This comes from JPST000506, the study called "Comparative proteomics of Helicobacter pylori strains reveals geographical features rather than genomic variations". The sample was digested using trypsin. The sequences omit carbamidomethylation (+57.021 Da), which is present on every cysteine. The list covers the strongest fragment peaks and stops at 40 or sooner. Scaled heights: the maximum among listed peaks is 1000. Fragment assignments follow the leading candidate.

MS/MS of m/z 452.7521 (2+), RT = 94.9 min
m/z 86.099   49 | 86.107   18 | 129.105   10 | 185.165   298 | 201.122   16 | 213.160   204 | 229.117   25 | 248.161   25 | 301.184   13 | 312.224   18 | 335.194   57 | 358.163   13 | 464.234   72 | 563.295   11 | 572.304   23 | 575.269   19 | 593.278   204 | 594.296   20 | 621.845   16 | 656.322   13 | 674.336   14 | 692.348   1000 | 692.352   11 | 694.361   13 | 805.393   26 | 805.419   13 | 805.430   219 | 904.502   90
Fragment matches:
- 248.161: y2 +TK
- 335.194: y3 +S
- 464.234: y4 +E
- 593.278: y5 +E
- 692.348: y6 +V
- 805.430: y7 +L
- 213.160: b2 +VL
- 312.224: b3 +V
- 575.269: y5-H2O
- 674.336: y6-H2O
- 185.165: a2
- 904.502: precursor
- 201.122: int(VE-CO)
- 229.117: int(VE)
- 358.163: int(VEE)
Top hit: VLVEESTK (near certain, 99%)
Modified residues: none
Elemental formula: C39H69N9O15
Monoisotopic mass: 903.4913 Da
Mass error: -1.8 ppm
Matched intensity: 91%
Cleavages seen: 6 of 7
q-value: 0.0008
Source protein: Phosphogluconate dehydratase (edd, A0A518YE89)
Measured neutral mass: 903.490 Da
Order not fixed by the main ion series: T7-K8